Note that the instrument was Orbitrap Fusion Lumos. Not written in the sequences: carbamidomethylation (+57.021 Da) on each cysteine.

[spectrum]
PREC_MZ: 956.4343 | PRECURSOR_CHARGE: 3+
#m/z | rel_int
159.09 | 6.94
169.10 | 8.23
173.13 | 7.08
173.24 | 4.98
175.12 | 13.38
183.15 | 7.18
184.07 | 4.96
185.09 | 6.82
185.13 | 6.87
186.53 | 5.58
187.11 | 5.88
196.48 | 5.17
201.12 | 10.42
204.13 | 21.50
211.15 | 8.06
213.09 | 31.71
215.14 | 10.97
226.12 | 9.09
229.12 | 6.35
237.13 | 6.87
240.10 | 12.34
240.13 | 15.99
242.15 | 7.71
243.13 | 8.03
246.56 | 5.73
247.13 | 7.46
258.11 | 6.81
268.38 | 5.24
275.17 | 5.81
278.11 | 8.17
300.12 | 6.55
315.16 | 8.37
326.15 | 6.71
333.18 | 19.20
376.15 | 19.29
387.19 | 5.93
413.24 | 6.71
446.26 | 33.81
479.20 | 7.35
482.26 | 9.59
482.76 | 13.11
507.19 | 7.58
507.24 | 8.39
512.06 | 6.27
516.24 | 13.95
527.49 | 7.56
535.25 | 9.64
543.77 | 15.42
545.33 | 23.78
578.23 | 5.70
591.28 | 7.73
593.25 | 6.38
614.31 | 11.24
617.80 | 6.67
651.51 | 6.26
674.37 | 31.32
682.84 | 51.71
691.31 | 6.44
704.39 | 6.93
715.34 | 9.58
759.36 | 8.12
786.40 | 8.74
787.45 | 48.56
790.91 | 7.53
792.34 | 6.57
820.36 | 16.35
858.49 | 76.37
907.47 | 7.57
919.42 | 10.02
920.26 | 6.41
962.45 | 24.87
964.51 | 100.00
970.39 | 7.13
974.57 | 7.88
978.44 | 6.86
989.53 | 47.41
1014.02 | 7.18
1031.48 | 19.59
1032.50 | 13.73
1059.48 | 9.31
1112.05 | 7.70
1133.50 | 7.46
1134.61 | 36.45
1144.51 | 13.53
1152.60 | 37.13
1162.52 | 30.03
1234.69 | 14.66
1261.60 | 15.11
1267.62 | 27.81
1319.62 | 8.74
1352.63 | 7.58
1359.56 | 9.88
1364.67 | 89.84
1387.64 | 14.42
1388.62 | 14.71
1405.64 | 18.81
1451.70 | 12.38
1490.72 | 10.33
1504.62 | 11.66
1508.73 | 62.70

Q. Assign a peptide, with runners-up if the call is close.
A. EKEINYANS[+79.9663]MVGSPDYMALEVLEGK
How sure: very strong, 99%

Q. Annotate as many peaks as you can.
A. 185.09 b3-H2O 2+ | 185.13 AL internal | 187.11 y2-NH3 | 201.12 EV-CO internal | 204.13 y2 | 213.09 PD internal | 215.14 EI-CO internal | 229.12 EV internal | 240.13 b2-H2O | 243.13 EI internal | 278.11 NY internal | 300.12 SPD internal | 315.16 y3-H2O | 333.18 y3 | 376.15 PDY internal | 387.19 b3 | 413.24 ALEV internal | 446.26 y4 | 482.26 b4-H2O | 507.19 PDYM internal | 516.24 b9-H3PO4 2+ | 545.33 y5 | 578.23 PDYMA internal | 614.31 b5 | 674.37 y6 | 682.84 y12 2+ | 691.31 PDYMAL internal | 759.36 b6-H2O | 787.45 y7 | 858.49 y8 | 962.45 b8 | 989.53 y9 | 1031.48 b9-H3PO4 | 1152.60 y10 | 1162.52 b10-H3PO4 | 1261.60 b11-H3PO4 | 1267.62 y11 | 1359.56 b11 | 1364.67 y12 | 1405.64 b13-H3PO4 | 1451.70 y13 | 1490.72 y14-H2O | 1508.73 y14

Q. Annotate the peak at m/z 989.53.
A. The ion y9 accounts for m/z 989.53: the last 9 residues (MALEVLEGK), charge 1+.

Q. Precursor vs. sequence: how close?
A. The error is +0.2 ppm relative to the theoretical m/z of 956.4341.

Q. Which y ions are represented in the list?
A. y2, y3, y4, y5, y6, y7, y8, y9, y10, y11, y12, y13 and y14.